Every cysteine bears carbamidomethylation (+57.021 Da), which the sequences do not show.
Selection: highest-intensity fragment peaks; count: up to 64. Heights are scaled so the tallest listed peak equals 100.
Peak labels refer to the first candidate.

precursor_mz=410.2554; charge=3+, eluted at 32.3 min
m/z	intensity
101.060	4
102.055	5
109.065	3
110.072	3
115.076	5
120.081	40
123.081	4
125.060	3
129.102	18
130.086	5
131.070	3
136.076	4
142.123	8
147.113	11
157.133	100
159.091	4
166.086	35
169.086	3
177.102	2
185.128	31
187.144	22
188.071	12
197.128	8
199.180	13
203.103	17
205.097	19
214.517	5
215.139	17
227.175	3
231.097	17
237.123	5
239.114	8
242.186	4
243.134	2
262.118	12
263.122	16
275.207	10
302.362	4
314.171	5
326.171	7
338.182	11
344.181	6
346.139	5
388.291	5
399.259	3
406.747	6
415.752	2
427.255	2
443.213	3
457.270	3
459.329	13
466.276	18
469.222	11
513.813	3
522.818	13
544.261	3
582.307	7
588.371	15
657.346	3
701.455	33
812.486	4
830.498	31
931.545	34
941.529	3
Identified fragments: 157.133 (a2); 931.545 (y8); 701.455 (y6); 185.128 (b2); 830.498 (y7); 187.144 (int IT-CO); 129.102 (y1-H2O); 466.276 (y8 2+); 215.139 (int IT); 231.097 (int TE); 203.103 (int TE-CO); 588.371 (y5); 199.180 (int LI-CO); 459.329 (y4); 522.818 (y9 2+); 147.113 (y1); 275.207 (y2); 197.128 (int IT-H2O); 326.171 (int ITE-H2O); 406.747 (y7-H2O 2+); 344.181 (int ITE); 314.171 (int LEA); 102.055 (imm E); 388.291 (y3); 130.086 (y1-NH3); 812.486 (y7-H2O); 242.186 (int LK); 227.175 (int LI); 443.213 (int ELEA); 513.813 (y9-H2O 2+); 399.259 (b4); 457.270 (y8-H2O 2+); 243.134 (int EL); 427.255 (int LEAL); 415.752 (y7 2+)
Match: ALITELEALKK
P(correct): 99%
Chemical formula: C56H101N13O17; Calculated monoisotopic mass: 1227.7438 Da; Bonds covered: 9 of 10; Observed mass: 1227.744 Da; Order not fixed by the main ion series: A1-L2

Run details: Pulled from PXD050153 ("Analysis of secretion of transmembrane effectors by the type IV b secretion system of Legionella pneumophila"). The analysed material came from Legionella pneumophila. Enzyme used for proteolysis: trypsin. The mass spectrometer used was Q Exactive, with HCD as the fragmentation method.